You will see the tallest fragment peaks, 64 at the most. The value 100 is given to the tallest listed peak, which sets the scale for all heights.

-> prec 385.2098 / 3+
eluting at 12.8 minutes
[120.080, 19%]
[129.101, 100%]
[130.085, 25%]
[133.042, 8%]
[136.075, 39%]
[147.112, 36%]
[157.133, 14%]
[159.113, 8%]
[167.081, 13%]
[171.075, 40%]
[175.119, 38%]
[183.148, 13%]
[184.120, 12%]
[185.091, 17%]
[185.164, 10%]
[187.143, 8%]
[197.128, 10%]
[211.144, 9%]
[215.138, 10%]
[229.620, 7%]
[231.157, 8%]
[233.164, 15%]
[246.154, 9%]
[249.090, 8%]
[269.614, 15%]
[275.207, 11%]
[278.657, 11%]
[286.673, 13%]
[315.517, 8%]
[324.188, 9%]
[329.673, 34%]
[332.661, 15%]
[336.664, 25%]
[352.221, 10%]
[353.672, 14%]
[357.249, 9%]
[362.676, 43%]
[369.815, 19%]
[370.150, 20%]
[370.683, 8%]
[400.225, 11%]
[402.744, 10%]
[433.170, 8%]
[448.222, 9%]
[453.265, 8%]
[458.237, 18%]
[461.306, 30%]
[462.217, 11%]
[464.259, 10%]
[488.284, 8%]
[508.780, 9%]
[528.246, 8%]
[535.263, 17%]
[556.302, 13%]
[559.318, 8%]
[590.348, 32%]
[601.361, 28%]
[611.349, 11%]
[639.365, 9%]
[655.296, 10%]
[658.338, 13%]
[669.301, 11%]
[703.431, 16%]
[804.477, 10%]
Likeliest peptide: M(+15.99)TTTLESVKK (confidence 0.99)
Monoisotopic mass: 1152.6060 Da
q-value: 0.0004
From protein: ATPase asna-1 (asna-1, P30632)
Observed mass: 1152.608 Da
Residues the ladder does not order: M1-T2, S7-V8
Fragment ions:
[120.080, 19%] "unknown"
[129.101, 100%] "y1-H2O"
[130.085, 25%] "y1-NH3"
[133.042, 8%] "unknown"
[136.075, 39%] "unknown"
[147.112, 36%] "y1"
[157.133, 14%] "unknown"
[159.113, 8%] "unknown"
[167.081, 13%] "unknown"
[171.075, 40%] "unknown"
[175.119, 38%] "unknown"
[183.148, 13%] "unknown"
[184.120, 12%] "unknown"
[185.091, 17%] "b2-CH4SO"
[185.164, 10%] "unknown"
[187.143, 8%] "unknown"
[197.128, 10%] "unknown"
[211.144, 9%] "unknown"
[215.138, 10%] "unknown"
[229.620, 7%] "unknown"
[231.157, 8%] "y4²⁺"
[233.164, 15%] "unknown"
[246.154, 9%] "unknown"
[249.090, 8%] "b2"
[269.614, 15%] "unknown"
[275.207, 11%] "y2"
[278.657, 11%] "unknown"
[286.673, 13%] "y5-H2O²⁺"
[315.517, 8%] "unknown"
[324.188, 9%] "unknown"
[329.673, 34%] "unknown"
[332.661, 15%] "unknown"
[336.664, 25%] "unknown"
[352.221, 10%] "y6²⁺"
[353.672, 14%] "unknown"
[357.249, 9%] "y3-NH3"
[362.676, 43%] "unknown"
[369.815, 19%] "unknown"
[370.150, 20%] "unknown"
[370.683, 8%] "unknown"
[400.225, 11%] "unknown"
[402.744, 10%] "y7²⁺"
[433.170, 8%] "b4-H2O"
[448.222, 9%] "unknown"
[453.265, 8%] "y8²⁺"
[458.237, 18%] "unknown"
[461.306, 30%] "y4"
[462.217, 11%] "unknown"
[464.259, 10%] "unknown"
[488.284, 8%] "unknown"
[508.780, 9%] "unknown"
[528.246, 8%] "unknown"
[535.263, 17%] "unknown"
[556.302, 13%] "unknown"
[559.318, 8%] "unknown"
[590.348, 32%] "y5"
[601.361, 28%] "unknown"
[611.349, 11%] "unknown"
[639.365, 9%] "unknown"
[655.296, 10%] "unknown"
[658.338, 13%] "unknown"
[669.301, 11%] "unknown"
[703.431, 16%] "y6"
[804.477, 10%] "y7"

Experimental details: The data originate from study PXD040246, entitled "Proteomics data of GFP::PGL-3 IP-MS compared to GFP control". The biological material was derived from Caenorhabditis elegans. Sample conditions: material: embryos; treatment: heat stress (26 °C); extract: GFP-Trap immunoprecipitation. Protein digestion was performed with trypsin. Instrument = Orbitrap Exploris 480; fragmentation = HCD.